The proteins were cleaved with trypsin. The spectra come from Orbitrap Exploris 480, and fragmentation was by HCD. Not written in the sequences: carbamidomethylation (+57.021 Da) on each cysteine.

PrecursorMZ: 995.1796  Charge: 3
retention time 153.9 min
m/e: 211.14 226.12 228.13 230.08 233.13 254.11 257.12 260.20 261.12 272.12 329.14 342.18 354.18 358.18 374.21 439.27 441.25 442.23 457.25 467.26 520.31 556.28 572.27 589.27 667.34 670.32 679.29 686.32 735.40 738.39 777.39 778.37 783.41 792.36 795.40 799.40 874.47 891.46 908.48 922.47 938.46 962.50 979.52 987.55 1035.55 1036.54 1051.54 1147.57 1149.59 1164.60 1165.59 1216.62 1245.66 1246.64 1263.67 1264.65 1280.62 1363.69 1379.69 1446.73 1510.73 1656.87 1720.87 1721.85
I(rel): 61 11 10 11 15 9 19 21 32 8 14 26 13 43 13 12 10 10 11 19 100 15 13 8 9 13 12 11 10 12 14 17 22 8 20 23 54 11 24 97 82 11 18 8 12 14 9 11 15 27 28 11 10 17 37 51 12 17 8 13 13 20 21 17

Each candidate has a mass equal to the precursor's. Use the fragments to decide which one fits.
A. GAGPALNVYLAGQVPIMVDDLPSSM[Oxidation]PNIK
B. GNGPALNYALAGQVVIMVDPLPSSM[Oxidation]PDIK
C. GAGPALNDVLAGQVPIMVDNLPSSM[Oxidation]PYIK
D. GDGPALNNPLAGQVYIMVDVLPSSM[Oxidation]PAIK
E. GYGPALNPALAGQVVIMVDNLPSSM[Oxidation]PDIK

The answer is C, GAGPALNDVLAGQVPIMVDNLPSSM[Oxidation]PYIK. Matches among the b and y ions: 3 for A, 1 for B, 18 for C, 2 for D and 1 for E.

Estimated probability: 85%
Lower-ranked matches: GAGPALNDVLAGQVPIM[Oxidation]VDNLPSSMPYIK (confidence 15%)
Annotated peaks (best match): 260.20 is y2, 520.31 is y4, 667.34 is y5, 938.46 is y8, 1051.54 is y9, 1165.59 is y10, 1280.62 is y11, 1379.69 is y12, 1510.73 is y13, 1720.87 is y15, 354.18 is b5, 467.26 is b6, 795.40 is b9, 908.48 is b10, 979.52 is b11, 1036.54 is b12, 1164.60 is b13, 1263.67 is b14, 874.47 is y8-CH4SO, 987.55 is y9-CH4SO, 1216.62 is y11-CH4SO, 1446.73 is y13-CH4SO, 1656.87 is y15-CH4SO, 777.39 is b9-H2O, 778.37 is b9-NH3, 891.46 is b10-NH3, 1147.57 is b13-NH3, 1245.66 is b14-H2O, 1246.64 is b14-NH3, 439.27 is a6, 211.14 is internal PI, 226.12 is internal AGP, 228.13 is internal LN, 230.08 is internal ND, 233.13 is internal PY-CO, 254.11 is internal PSS-H2O, 257.12 is internal AGQ, 261.12 is internal PY, 272.12 is internal PSS, 329.14 is internal NDV, 342.18 is internal PIM, 374.21 is internal PYI, 441.25 is internal VPIM, 442.23 is internal LNDV, 556.28 is internal PIMVD, 670.32 is internal PIMVDN